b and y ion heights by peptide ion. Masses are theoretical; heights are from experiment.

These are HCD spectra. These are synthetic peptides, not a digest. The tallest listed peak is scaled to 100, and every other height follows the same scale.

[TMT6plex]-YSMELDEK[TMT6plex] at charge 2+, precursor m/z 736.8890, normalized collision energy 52
pic 376.276 / 36 y1
pic 393.234 / 96 b1
pic 480.266 / 100 b2
pic 505.318 / 27 y2
pic 611.306 / 25 b3
pic 620.345 / 5 y3
pic 733.429 / 2 y4
pic 740.349 / 20 b4
pic 853.433 / 2 b5
pic 968.460 / 4 b6

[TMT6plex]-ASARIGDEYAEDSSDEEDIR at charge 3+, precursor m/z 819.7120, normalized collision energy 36
pic 175.119 / 17 y1
pic 288.203 / 100 y2
pic 301.207 / 3 b1
pic 308.192 / 4 b4++
pic 388.239 / 2 b2
pic 403.230 / 4 y3
pic 450.759 / 42 b7++
pic 459.276 / 2 b3
pic 515.280 / 11 b8++
pic 532.273 / 4 y4
pic 596.812 / 5 b9++
pic 615.378 / 1 b4
pic 632.330 / 6 b10++
pic 661.315 / 14 y5
pic 696.852 / 9 b11++
pic 754.365 / 34 b12++
pic 776.342 / 2 y6
pic 797.881 / 5 b13++
pic 841.397 / 3 b14++
pic 863.374 / 4 y7
pic 898.910 / 25 b15++
pic 900.510 / 5 b7
pic 950.406 / 17 y8
pic 963.432 / 8 b16++
pic 1027.953 / 5 b17++
pic 1029.553 / 2 b8
pic 1065.433 / 7 y9
pic 1078.964 / 1 y19++
pic 1085.467 / 43 b18++
pic 1142.009 / 2 b19++
pic 1192.616 / 1 b9
pic 1194.476 / 5 y10
pic 1263.653 / 1 b10
pic 1265.513 / 5 y11
pic 1428.576 / 3 y12
pic 1507.723 / 1 b12
pic 1557.619 / 5 y13

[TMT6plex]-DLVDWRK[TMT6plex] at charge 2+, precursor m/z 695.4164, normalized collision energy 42
pic 345.197 / 100 b1
pic 376.276 / 39 y1
pic 458.281 / 36 b2
pic 523.321 / 2 y6++
pic 532.377 / 4 y2
pic 557.350 / 15 b3
pic 672.377 / 42 b4
pic 718.456 / 26 y3
pic 858.456 / 3 b5
pic 1045.636 / 2 y6

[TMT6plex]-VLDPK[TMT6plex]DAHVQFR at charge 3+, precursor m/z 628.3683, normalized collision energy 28
pic 175.119 / 8 y1
pic 322.187 / 2 y2
pic 329.239 / 10 b1
pic 442.323 / 5 b2
pic 450.246 / 2 y3
pic 506.334 / 1 b5++
pic 549.314 / 2 y4
pic 557.350 / 62 b3
pic 563.847 / 14 b6++
pic 599.366 / 8 b7++
pic 615.351 / 1 y8++
pic 654.402 / 2 b4
pic 663.878 / 100 y9++
pic 667.895 / 6 b8++
pic 686.373 / 3 y5
pic 717.429 / 3 b9++
pic 721.391 / 2 y10++
pic 757.410 / 19 y6
pic 777.933 / 4 y11++
pic 781.459 / 2 b10++
pic 854.993 / 4 b11++
pic 872.437 / 3 y7

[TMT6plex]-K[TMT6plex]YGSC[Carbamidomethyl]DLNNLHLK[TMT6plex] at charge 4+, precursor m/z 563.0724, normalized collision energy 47
pic 294.218 / 4 b1++
pic 313.713 / 7 y3++
pic 375.749 / 4 b2++
pic 376.276 / 45 y1
pic 404.260 / 6 b3++
pic 447.776 / 9 b4++
pic 489.360 / 43 y2
pic 527.791 / 7 b5++
pic 585.305 / 100 b6++
pic 587.428 / 3 b1
pic 626.419 / 11 y3
pic 641.847 / 8 b7++
pic 698.868 / 13 b8++
pic 755.890 / 4 b9++
pic 1169.603 / 2 b6

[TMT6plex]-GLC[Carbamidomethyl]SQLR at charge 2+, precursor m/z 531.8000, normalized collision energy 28
pic 175.119 / 100 y1
pic 287.192 / 13 b1
pic 288.203 / 7 y2
pic 400.276 / 9 b2
pic 416.262 / 2 y3
pic 503.294 / 9 y4
pic 560.306 / 22 b3
pic 647.338 / 11 b4
pic 663.324 / 7 y5
pic 775.397 / 33 b5
pic 776.408 / 14 y6
pic 888.481 / 21 b6

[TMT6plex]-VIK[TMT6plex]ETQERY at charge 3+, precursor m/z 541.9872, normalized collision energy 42
pic 182.081 / 22 y1
pic 329.239 / 100 b1
pic 338.182 / 61 y2
pic 400.294 / 68 b3++
pic 442.323 / 52 b2
pic 464.815 / 97 b4++
pic 467.225 / 11 y3
pic 515.339 / 70 b5++
pic 579.368 / 54 b6++
pic 591.819 / 15 y7++
pic 595.283 / 16 y4
pic 643.890 / 62 b7++
pic 648.361 / 36 y8++
pic 696.331 / 51 y5
pic 825.374 / 27 y6
pic 1182.632 / 6 y7

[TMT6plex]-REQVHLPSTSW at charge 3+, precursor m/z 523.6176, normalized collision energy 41
pic 205.097 / 19 y1
pic 292.129 / 9 y2
pic 322.190 / 5 b3++
pic 371.724 / 6 b4++
pic 386.271 / 2 b1
pic 440.254 / 100 b5++
pic 496.796 / 26 b6++
pic 515.314 / 2 b2
pic 545.322 / 3 b7++
pic 588.838 / 3 b8++
pic 643.372 / 7 b3
pic 742.441 / 17 b4
pic 879.500 / 21 b5
pic 992.584 / 7 b6

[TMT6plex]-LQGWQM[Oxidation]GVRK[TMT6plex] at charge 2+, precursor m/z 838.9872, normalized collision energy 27
pic 343.254 / 100 b1
pic 376.276 / 78 y1
pic 471.313 / 63 b2
pic 528.334 / 32 b3
pic 532.377 / 13 y2
pic 631.445 / 5 y3
pic 651.353 / 10 b9++
pic 667.864 / 10 y9++
pic 688.467 / 27 y4
pic 714.414 / 34 b4
pic 842.472 / 33 b5
pic 963.561 / 5 y6
pic 1145.598 / 4 b8
pic 1206.661 / 16 y8
pic 1301.699 / 11 b9
pic 1334.720 / 15 y9

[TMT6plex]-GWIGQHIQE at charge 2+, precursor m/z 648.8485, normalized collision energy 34
pic 276.119 / 9 y2
pic 287.192 / 2 b1
pic 389.203 / 4 y3
pic 454.751 / 100 b6++
pic 473.271 / 8 b2
pic 511.293 / 23 b7++
pic 526.262 / 5 y4
pic 575.322 / 17 b8++
pic 586.355 / 10 b3
pic 643.377 / 12 b4
pic 711.342 / 1 y6
pic 771.435 / 76 b5
pic 908.494 / 23 b6
pic 1021.578 / 5 b7

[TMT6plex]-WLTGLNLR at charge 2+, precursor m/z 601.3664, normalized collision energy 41
pic 175.119 / 100 y1
pic 288.203 / 16 y2
pic 402.246 / 7 y3
pic 416.250 / 70 b1
pic 515.330 / 4 y4
pic 529.334 / 39 b2
pic 572.352 / 20 y5
pic 630.381 / 30 b3
pic 673.399 / 33 y6
pic 687.403 / 98 b4
pic 786.483 / 57 y7
pic 800.487 / 41 b5
pic 914.530 / 42 b6

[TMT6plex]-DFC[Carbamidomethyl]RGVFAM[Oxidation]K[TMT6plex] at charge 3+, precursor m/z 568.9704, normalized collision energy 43
pic 262.159 / 2 y2++
pic 297.678 / 3 y3++
pic 345.197 / 100 b1
pic 376.276 / 95 y1
pic 404.702 / 41 b4++
pic 433.213 / 26 b5++
pic 482.747 / 17 b6++
pic 492.266 / 47 b2
pic 523.311 / 13 y2
pic 556.281 / 28 b7++
pic 591.800 / 26 b8++
pic 594.348 / 7 y3
pic 652.296 / 36 b3
pic 665.318 / 3 b9++
pic 680.857 / 2 y9++
pic 741.417 / 5 y4
pic 865.419 / 3 b5
pic 1182.593 / 3 b8

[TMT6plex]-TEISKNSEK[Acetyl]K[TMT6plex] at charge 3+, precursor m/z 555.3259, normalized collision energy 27
pic 273.694 / 16 y2++
pic 338.216 / 8 y3++
pic 376.276 / 66 y1
pic 381.732 / 25 y4++
pic 394.739 / 16 b5++
pic 438.753 / 18 y5++
pic 451.761 / 16 b6++
pic 495.277 / 20 b7++
pic 546.381 / 100 y2
pic 559.798 / 12 b8++
pic 644.851 / 9 b9++
pic 675.424 / 56 y3
pic 762.456 / 38 y4
pic 788.472 / 15 b5
pic 876.499 / 40 y5
pic 902.514 / 12 b6
pic 989.547 / 3 b7
pic 1118.589 / 3 b8

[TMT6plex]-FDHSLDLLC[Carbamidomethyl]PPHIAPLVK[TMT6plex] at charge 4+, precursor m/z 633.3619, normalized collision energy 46
pic 315.166 / 39 b3++
pic 343.244 / 2 y4++
pic 358.682 / 28 b4++
pic 376.276 / 40 y1
pic 377.239 / 6 b1
pic 415.224 / 5 b5++
pic 472.737 / 100 b6++
pic 475.344 / 27 y2
pic 492.266 / 85 b2
pic 503.834 / 1 y7++
pic 529.279 / 27 b7++
pic 585.821 / 7 b8++
pic 588.428 / 8 y3
pic 600.887 / 3 y9++
pic 629.324 / 14 b3
pic 665.837 / 2 b9++
pic 685.481 / 43 y4
pic 716.357 / 6 b4
pic 756.518 / 19 y5
pic 869.602 / 5 y6
pic 944.468 / 7 b6
pic 1006.661 / 2 y7
pic 1057.552 / 2 b7
pic 1170.636 / 1 b8